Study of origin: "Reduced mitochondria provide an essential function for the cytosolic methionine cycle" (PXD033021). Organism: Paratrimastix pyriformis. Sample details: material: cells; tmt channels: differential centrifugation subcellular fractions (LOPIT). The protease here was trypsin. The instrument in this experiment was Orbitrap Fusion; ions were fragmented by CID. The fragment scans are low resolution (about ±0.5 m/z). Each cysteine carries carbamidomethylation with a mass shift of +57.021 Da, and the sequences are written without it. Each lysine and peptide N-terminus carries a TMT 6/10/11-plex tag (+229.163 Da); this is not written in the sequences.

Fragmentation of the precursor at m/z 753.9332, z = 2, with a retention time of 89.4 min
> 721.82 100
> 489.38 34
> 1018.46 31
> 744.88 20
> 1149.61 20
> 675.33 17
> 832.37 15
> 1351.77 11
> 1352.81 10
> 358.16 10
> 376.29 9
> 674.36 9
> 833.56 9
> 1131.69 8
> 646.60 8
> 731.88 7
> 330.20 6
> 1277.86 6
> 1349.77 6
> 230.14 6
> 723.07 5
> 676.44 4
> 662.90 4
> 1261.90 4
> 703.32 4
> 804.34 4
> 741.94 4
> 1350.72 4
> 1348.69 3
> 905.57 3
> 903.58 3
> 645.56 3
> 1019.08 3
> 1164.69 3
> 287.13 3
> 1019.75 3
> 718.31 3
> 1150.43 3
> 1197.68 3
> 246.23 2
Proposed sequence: GAPFTEADIK - 99%
Matched intensity: 47%
Taxon: Paratrimastix pyriformis
Measured neutral mass: 1505.852 Da
Order not shown by the fragments: P3-F4
Fragment ions:
- y2, 489.38
- b8, 1018.46
- precursor-H2O^2, 744.88
- y8, 1149.61
- y4, 675.33
- b6, 832.37
- b2, 358.16
- y1, 376.29
- b6 iso1, 833.56
- a2, 330.20
- y4 iso1, 676.44
- b5, 703.32
- y6, 905.57
- b7, 903.58
- b1, 287.13
- y8 iso1, 1150.43